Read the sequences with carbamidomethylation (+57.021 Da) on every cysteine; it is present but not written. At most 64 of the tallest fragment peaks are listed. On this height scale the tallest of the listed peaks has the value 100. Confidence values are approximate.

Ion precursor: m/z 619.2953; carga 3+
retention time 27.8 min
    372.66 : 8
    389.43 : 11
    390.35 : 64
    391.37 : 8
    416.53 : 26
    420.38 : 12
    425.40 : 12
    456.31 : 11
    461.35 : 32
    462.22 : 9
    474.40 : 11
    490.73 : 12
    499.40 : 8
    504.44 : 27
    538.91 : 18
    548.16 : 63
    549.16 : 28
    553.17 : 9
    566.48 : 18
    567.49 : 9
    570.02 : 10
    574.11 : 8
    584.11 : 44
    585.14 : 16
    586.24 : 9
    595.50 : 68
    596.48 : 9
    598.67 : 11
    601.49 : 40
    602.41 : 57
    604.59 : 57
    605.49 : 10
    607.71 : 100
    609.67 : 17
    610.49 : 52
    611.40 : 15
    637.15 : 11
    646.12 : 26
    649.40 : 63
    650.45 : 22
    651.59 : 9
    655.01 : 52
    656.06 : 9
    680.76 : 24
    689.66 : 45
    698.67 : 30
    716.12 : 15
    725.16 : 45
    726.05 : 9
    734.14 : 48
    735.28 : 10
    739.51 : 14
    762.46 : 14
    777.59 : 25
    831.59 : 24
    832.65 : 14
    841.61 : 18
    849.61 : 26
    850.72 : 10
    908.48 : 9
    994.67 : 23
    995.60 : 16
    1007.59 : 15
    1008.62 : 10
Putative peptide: KSQM[+15.9949]SADSGVSLTSASQR
Assignment confidence: 0.90
Alternative assignments: nothing close
Mods: oxidation on M4 | Precursor mass error: -5.4 ppm | Backbone bonds with an ion: 8 of 17
Annotated peaks: 390.35 (y3), 391.37 (y3 13C), 461.35 (y4), 462.22 (y4 13C), 504.44 (b10^2), 548.16 (b11^2), 595.50 (b12-H2O^2 or y12-H2O^2), 604.59 (y12^2 or b12^2), 649.40 (y6 or b6), 655.01 (b13^2), 698.67 (b14^2), 734.14 (b15^2), 762.46 (y7), 777.59 (b16^2), 841.61 (b17^2), 849.61 (y8), 850.72 (y8 13C), 908.48 (b9), 1007.59 (b10), 1008.62 (b10 13C)

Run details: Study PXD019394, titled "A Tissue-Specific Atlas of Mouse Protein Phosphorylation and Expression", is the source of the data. The sample material stems from Mus musculus. Conditions of this sample: run type: fraction series; material: brain; extract: whole proteome, in-gel tryptic digest; fraction: 3. Cleaved with trypsin. The instrument was LTQ Orbitrap, and the fragmentation method was CID. Low-resolution MS/MS; allow 0.5 m/z on fragment masses.